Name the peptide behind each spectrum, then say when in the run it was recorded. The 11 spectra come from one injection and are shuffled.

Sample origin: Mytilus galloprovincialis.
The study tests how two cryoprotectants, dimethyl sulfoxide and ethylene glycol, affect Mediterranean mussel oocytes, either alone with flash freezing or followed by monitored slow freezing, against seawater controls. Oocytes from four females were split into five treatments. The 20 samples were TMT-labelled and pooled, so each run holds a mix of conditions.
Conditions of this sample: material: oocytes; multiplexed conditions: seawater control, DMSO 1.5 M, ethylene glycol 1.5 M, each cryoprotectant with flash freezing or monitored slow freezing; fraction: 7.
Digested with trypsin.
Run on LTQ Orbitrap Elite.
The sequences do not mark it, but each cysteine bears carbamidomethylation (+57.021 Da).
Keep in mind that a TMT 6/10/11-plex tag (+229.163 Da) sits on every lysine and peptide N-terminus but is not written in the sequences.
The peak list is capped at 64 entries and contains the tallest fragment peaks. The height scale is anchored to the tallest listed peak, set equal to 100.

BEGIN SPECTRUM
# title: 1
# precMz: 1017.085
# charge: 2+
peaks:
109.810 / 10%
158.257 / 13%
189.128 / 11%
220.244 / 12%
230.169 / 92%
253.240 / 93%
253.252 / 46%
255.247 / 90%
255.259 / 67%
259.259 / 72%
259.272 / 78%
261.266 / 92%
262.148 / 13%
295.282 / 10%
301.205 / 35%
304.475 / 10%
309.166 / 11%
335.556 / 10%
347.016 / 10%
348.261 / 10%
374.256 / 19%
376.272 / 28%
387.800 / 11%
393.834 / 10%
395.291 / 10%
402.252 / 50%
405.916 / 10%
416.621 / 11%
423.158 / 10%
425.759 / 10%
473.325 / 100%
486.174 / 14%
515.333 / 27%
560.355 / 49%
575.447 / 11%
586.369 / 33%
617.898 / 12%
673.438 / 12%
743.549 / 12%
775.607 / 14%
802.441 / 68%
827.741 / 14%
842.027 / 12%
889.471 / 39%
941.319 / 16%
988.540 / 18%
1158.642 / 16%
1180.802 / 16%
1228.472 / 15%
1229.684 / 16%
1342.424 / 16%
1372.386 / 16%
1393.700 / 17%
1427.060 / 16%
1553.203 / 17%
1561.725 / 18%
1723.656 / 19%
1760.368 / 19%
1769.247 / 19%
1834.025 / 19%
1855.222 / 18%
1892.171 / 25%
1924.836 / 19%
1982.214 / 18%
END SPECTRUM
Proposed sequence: ATLATDSVIGAMISPK (prob. 99%)
What each peak is:
| m/z | ion |
|---|---|
| 230.17 | tag ion |
| 301.21 | b1 |
| 374.26 | a2 |
| 376.27 | y1 |
| 402.25 | b2 |
| 473.33 | y2 |
| 515.33 | b3 |
| 560.36 | y3 |
| 586.37 | b4 |
| 673.44 | y4 |
| 802.44 | b6 |
| 889.47 | b7 |
| 988.54 | b8 |
| 1158.64 | b10 |
| 1229.68 | b11 |
Elution time: 156.3 minutes

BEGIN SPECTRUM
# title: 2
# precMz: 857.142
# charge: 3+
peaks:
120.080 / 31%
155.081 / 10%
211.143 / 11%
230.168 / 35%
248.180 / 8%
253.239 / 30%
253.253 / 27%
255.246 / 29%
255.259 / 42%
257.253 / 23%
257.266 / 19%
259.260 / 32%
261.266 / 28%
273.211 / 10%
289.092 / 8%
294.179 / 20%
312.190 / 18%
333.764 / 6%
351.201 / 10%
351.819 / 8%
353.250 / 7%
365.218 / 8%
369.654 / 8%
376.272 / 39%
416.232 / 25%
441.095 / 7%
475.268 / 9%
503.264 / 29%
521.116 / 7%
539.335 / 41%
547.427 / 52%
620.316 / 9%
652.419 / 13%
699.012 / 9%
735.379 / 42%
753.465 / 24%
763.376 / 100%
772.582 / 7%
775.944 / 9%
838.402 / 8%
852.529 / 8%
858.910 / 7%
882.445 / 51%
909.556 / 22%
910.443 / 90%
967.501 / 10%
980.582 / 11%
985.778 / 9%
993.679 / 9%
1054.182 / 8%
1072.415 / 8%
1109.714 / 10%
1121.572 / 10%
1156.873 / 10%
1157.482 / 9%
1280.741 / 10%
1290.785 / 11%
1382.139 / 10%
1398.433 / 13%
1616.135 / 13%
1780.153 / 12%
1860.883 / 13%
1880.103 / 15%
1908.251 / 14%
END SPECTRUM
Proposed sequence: ADSPYFPLTGPLTAGVTLYK (prob. 99%)
What each peak is:
| m/z | ion |
|---|---|
| 120.08 | F immonium |
| 230.17 | tag ion |
| 273.21 | a1 |
| 294.18 | int. PLT-H2O |
| 312.19 | int. PLT |
| 376.27 | y1 |
| 416.23 | b2 |
| 475.27 | a3 |
| 503.26 | b3 |
| 539.34 | y2 |
| 652.42 | y3 |
| 735.38 | a5 |
| 753.47 | y4 |
| 763.38 | b5 |
| 852.53 | y5 |
| 882.45 | a6 |
| 909.56 | y6 |
| 910.44 | b6 |
| 980.58 | y7 |
Elution time: 185.7 minutes

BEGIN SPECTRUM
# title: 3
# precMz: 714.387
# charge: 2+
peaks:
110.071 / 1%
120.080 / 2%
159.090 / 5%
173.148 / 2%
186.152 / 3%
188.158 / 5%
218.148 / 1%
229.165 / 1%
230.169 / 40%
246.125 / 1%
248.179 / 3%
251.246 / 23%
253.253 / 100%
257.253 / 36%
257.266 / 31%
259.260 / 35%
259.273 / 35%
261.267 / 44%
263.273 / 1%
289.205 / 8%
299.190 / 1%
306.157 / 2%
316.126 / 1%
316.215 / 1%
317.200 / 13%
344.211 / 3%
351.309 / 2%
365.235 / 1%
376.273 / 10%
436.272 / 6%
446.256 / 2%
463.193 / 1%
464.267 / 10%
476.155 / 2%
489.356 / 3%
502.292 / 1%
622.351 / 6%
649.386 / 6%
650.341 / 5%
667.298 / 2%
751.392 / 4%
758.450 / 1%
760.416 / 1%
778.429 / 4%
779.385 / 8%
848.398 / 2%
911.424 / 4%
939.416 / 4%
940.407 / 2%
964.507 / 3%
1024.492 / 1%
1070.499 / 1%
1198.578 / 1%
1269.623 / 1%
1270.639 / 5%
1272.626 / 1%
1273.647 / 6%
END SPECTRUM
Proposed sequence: SFWECLK (prob. 99%)
What each peak is:
| m/z | ion |
|---|---|
| 120.08 | F immonium |
| 159.09 | W immonium |
| 230.17 | tag ion |
| 289.21 | a1 |
| 317.20 | b1 |
| 376.27 | y1 |
| 436.27 | a2 |
| 446.26 | b2-H2O |
| 464.27 | b2 |
| 489.36 | y2 |
| 622.35 | a3 |
| 649.39 | y3 |
| 650.34 | b3 |
| 751.39 | a4 |
| 760.42 | y4-H2O |
| 778.43 | y4 |
| 779.39 | b4 |
| 911.42 | a5 |
| 939.42 | b5 |
| 964.51 | y5 |
Elution time: 136.2 minutes

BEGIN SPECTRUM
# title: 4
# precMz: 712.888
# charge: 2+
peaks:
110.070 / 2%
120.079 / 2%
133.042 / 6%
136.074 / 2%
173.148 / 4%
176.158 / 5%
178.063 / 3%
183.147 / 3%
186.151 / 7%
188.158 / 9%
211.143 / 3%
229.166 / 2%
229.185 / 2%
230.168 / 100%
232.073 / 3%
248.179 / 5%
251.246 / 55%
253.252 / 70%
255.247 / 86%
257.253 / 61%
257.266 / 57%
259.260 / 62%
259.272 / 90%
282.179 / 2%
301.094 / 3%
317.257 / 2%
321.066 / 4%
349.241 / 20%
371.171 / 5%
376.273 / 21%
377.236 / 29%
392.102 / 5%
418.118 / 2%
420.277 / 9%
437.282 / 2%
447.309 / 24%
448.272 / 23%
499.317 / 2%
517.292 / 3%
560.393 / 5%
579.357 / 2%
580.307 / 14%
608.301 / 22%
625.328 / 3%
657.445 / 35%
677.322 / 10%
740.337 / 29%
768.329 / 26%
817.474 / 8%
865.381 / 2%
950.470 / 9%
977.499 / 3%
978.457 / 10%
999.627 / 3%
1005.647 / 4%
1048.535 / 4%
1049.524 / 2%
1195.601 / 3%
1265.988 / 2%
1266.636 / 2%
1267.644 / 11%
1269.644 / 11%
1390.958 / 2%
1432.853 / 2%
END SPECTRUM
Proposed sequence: FACCPLAK (prob. 99%)
What each peak is:
| m/z | ion |
|---|---|
| 120.08 | F immonium |
| 133.04 | C(cam) immonium |
| 230.17 | tag ion |
| 282.18 | int. PLA |
| 349.24 | a1 |
| 371.17 | int. CPL |
| 376.27 | y1 |
| 377.24 | b1 |
| 392.10 | int. ACC |
| 418.12 | int. CCP |
| 420.28 | a2 |
| 447.31 | y2 |
| 448.27 | b2 |
| 560.39 | y3 |
| 580.31 | a3 |
| 608.30 | b3 |
| 657.45 | y4 |
| 740.34 | a4 |
| 768.33 | b4 |
| 817.47 | y5 |
| 865.38 | b5 |
| 950.47 | a6 |
| 977.50 | y6 |
| 978.46 | b6 |
| 1048.54 | y7 |
Elution time: 106.3 minutes

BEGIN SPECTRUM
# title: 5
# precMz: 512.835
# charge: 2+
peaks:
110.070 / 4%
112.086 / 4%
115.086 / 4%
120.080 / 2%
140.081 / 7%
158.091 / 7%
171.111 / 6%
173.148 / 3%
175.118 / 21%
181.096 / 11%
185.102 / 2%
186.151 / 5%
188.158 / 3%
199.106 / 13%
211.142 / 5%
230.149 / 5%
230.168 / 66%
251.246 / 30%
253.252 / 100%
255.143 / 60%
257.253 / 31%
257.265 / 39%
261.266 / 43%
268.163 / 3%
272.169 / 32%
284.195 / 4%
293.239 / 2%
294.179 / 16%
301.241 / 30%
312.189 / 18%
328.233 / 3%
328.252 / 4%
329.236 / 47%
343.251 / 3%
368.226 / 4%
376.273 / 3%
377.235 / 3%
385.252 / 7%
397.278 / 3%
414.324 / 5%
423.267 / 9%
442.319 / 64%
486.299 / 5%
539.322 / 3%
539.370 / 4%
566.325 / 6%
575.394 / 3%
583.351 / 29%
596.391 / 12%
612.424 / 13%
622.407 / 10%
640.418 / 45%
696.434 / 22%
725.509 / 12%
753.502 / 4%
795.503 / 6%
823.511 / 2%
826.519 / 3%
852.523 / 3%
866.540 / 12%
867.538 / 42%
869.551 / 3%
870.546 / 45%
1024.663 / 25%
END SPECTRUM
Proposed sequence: VLPTIPR (prob. 99%)
What each peak is:
| m/z | ion |
|---|---|
| 112.09 | R-NH3 immonium |
| 158.09 | y1-NH3 |
| 175.12 | y1 |
| 230.17 | tag ion |
| 255.14 | y2-NH3 |
| 272.17 | y2 |
| 294.18 | int. LPT-H2O |
| 301.24 | a1 |
| 312.19 | int. LPT |
| 329.24 | b1 |
| 368.23 | y3-NH3 |
| 385.25 | y3 |
| 414.32 | a2 |
| 442.32 | b2 |
| 486.30 | y4 |
| 539.37 | b3 |
| 566.33 | y5-NH3 |
| 583.35 | y5 |
| 612.42 | a4 |
| 622.41 | b4-H2O |
| 640.42 | b4 |
| 696.43 | y6 |
| 725.51 | a5 |
| 753.50 | b5 |
| 1024.66 | precursor |
Elution time: 106.7 minutes

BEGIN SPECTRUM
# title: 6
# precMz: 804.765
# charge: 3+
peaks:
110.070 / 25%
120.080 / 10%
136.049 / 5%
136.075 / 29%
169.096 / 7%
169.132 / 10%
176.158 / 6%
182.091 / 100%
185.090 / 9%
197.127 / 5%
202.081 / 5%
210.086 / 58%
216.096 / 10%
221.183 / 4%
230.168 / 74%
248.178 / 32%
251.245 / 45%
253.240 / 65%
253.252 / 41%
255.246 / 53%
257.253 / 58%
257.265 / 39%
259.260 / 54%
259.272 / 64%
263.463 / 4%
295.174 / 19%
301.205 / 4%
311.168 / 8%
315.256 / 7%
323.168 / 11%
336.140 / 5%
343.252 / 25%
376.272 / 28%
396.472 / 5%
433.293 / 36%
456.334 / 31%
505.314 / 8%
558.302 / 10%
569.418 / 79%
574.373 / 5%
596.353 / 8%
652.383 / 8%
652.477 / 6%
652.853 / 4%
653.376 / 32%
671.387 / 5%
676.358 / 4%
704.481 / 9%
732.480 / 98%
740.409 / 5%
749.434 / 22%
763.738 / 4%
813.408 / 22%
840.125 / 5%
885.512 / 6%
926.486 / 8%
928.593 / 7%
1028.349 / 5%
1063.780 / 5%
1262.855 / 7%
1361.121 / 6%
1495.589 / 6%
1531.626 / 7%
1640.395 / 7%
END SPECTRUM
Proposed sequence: LLLYPVNSNNELCGYGK (prob. 99%)
What each peak is:
| m/z | ion |
|---|---|
| 136.08 | Y immonium |
| 230.17 | tag ion |
| 311.17 | int. PVN |
| 315.26 | a1 |
| 343.25 | b1 |
| 376.27 | y1 |
| 433.29 | y2 |
| 456.33 | b2 |
| 569.42 | b3 |
| 596.35 | y3 |
| 653.38 | y4 |
| 704.48 | a4 |
| 732.48 | b4 |
| 813.41 | y5 |
| 926.49 | y6 |
| 928.59 | b6 |
Elution time: 154.5 minutes

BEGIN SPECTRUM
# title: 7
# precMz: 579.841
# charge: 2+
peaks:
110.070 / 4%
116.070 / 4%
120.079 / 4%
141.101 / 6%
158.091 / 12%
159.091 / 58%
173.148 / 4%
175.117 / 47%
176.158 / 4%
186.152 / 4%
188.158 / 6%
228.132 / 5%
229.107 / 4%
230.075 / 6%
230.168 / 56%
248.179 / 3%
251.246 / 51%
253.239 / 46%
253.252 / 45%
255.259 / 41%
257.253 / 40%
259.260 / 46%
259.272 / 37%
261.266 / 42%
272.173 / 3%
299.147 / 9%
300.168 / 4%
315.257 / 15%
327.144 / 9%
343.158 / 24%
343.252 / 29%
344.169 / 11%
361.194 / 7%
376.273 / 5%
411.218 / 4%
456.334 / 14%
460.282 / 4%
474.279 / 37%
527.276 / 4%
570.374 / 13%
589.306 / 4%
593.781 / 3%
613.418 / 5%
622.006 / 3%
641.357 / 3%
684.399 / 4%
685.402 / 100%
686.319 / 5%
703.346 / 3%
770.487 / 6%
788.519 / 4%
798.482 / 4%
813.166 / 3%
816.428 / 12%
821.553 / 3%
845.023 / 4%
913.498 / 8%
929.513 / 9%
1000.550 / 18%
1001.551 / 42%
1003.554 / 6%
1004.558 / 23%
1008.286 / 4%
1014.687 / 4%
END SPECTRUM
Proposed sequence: LLNDLWR (prob. 99%)
What each peak is:
| m/z | ion |
|---|---|
| 158.09 | y1-NH3 |
| 159.09 | W immonium |
| 175.12 | y1 |
| 230.17 | tag ion |
| 315.26 | a1 |
| 343.16 | int. LND |
| 343.25 | b1 |
| 344.17 | y2-NH3 |
| 361.19 | y2 |
| 456.33 | b2 |
| 474.28 | y3 |
| 570.37 | b3 |
| 589.31 | y4 |
| 685.40 | b4 |
| 686.32 | y5-NH3 |
| 703.35 | y5 |
| 770.49 | a5 |
| 798.48 | b5 |
| 816.43 | y6 |
Elution time: 145.9 minutes

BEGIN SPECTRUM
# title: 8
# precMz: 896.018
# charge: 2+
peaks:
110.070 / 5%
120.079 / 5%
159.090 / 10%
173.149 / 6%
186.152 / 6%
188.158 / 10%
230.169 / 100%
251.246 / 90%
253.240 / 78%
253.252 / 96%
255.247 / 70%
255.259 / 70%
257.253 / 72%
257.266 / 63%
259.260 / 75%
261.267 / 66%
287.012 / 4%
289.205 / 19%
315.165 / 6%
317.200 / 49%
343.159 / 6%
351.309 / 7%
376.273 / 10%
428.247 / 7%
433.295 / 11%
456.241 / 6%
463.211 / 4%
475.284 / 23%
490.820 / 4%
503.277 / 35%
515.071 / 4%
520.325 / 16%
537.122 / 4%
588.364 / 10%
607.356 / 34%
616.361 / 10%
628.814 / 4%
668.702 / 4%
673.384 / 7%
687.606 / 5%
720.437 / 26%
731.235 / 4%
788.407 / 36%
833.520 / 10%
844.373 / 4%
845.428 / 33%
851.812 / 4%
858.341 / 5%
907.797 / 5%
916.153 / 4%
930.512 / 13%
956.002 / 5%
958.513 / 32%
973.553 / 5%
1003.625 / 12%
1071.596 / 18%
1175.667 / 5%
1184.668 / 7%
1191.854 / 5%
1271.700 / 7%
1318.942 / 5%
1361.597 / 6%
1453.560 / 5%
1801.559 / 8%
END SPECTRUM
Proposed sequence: SWLGDGLLISSGK (prob. 99%)
What each peak is:
| m/z | ion |
|---|---|
| 159.09 | W immonium |
| 230.17 | tag ion |
| 289.21 | a1 |
| 317.20 | b1 |
| 343.16 | int. LGDG |
| 376.27 | y1 |
| 433.30 | y2 |
| 475.28 | a2 |
| 503.28 | b2 |
| 520.33 | y3 |
| 588.36 | a3 |
| 607.36 | y4 |
| 616.36 | b3 |
| 673.38 | b4 |
| 720.44 | y5 |
| 788.41 | b5 |
| 833.52 | y6 |
| 845.43 | b6 |
| 930.51 | a7 |
| 958.51 | b7 |
| 1003.63 | y8 |
| 1071.60 | b8 |
| 1175.67 | y10 |
| 1184.67 | b9 |
| 1271.70 | b10 |
Elution time: 158.9 minutes

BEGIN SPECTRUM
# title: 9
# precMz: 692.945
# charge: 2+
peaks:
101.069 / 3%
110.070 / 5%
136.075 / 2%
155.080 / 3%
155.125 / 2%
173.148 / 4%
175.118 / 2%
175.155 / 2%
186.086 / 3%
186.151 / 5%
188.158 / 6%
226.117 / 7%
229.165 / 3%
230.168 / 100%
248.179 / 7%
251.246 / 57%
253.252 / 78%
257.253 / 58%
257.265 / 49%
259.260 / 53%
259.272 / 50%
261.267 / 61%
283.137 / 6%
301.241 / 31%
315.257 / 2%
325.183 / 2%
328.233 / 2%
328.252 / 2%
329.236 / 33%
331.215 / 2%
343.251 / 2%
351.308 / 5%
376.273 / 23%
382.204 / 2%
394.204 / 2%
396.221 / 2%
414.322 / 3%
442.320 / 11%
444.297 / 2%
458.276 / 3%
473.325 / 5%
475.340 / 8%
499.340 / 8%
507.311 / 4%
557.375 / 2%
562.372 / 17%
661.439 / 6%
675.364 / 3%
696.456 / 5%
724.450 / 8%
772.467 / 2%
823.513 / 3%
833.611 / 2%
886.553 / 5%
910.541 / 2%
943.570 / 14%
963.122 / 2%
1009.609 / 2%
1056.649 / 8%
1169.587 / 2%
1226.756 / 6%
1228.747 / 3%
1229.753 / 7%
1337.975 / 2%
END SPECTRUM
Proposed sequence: VIGPQVSVK (prob. 99%)
What each peak is:
| m/z | ion |
|---|---|
| 101.07 | Q immonium |
| 230.17 | tag ion |
| 283.14 | int. GPQ |
| 301.24 | a1 |
| 325.18 | int. PQV |
| 329.24 | b1 |
| 376.27 | y1 |
| 382.20 | int. GPQV |
| 396.22 | int. IGPQ |
| 414.32 | a2 |
| 442.32 | b2 |
| 475.34 | y2 |
| 499.34 | b3 |
| 562.37 | y3 |
| 661.44 | y4 |
| 696.46 | a5 |
| 724.45 | b5 |
| 772.47 | y5-NH3 |
| 823.51 | b6 |
| 886.55 | y6 |
| 910.54 | b7 |
| 943.57 | y7 |
| 1009.61 | b8 |
| 1056.65 | y8 |
Elution time: 104.3 minutes

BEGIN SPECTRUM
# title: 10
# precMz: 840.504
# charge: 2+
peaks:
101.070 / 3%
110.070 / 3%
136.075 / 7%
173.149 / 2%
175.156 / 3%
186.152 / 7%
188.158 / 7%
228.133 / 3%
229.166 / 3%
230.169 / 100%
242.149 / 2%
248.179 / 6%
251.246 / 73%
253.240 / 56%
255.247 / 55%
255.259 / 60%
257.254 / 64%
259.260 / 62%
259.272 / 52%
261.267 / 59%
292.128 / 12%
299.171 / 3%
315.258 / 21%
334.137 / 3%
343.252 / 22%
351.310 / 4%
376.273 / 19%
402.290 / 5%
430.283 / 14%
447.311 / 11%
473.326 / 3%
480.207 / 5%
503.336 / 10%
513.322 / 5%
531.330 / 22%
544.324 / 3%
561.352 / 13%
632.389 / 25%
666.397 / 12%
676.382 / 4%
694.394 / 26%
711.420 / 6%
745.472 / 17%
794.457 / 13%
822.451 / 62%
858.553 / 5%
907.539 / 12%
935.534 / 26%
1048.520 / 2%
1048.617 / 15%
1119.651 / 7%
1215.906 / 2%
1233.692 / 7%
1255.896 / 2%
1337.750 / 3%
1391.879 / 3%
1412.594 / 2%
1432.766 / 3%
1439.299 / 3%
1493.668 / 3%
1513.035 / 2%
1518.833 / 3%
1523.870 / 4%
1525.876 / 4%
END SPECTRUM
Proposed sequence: LSTYQILANAK (prob. 99%)
What each peak is:
| m/z | ion |
|---|---|
| 101.07 | Q immonium |
| 136.08 | Y immonium |
| 230.17 | tag ion |
| 299.17 | int. LAN |
| 315.26 | a1 |
| 343.25 | b1 |
| 376.27 | y1 |
| 402.29 | a2 |
| 430.28 | b2 |
| 447.31 | y2 |
| 480.21 | int. STYQ |
| 503.34 | a3 |
| 513.32 | b3-H2O |
| 531.33 | b3 |
| 544.32 | y3-NH3 |
| 561.35 | y3 |
| 632.39 | y4 |
| 666.40 | a4 |
| 676.38 | b4-H2O |
| 694.39 | b4 |
| 745.47 | y5 |
| 794.46 | a5 |
| 822.45 | b5 |
| 858.55 | y6 |
| 907.54 | a6 |
| 935.53 | b6 |
| 1048.62 | b7 |
| 1119.65 | b8 |
| 1233.69 | b9 |
| 1337.75 | y10 |
Elution time: 131.6 minutes

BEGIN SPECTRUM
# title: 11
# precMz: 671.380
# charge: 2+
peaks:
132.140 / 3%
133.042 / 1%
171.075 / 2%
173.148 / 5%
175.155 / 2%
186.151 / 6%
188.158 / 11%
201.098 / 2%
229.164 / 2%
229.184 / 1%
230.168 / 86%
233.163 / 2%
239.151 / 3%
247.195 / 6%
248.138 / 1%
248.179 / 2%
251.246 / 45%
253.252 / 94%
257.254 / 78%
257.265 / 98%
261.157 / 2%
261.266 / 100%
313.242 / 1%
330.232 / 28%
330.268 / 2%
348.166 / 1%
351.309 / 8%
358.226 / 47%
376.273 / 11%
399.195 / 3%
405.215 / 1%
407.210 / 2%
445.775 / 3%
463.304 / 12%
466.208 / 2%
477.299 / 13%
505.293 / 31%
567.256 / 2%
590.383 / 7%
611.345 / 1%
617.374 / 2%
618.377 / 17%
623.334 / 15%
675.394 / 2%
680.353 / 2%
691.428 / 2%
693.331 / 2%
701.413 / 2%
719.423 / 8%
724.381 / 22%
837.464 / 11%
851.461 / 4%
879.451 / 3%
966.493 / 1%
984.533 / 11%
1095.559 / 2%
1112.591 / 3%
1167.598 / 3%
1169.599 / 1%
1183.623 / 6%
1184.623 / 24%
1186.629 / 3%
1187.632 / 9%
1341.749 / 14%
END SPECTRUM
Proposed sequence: QFLTCSK (prob. 99%)
What each peak is:
| m/z | ion |
|---|---|
| 133.04 | C(cam) immonium |
| 230.17 | tag ion |
| 330.23 | a1 |
| 358.23 | b1 |
| 376.27 | y1 |
| 463.30 | y2 |
| 477.30 | a2 |
| 505.29 | b2 |
| 590.38 | a3 |
| 618.38 | b3 |
| 623.33 | y3 |
| 691.43 | a4 |
| 701.41 | b4-H2O |
| 719.42 | b4 |
| 724.38 | y4 |
| 837.46 | y5 |
| 851.46 | a5 |
| 879.45 | b5 |
| 966.49 | b6 |
| 984.53 | y6 |
| 1341.75 | precursor |
Elution time: 94.9 minutes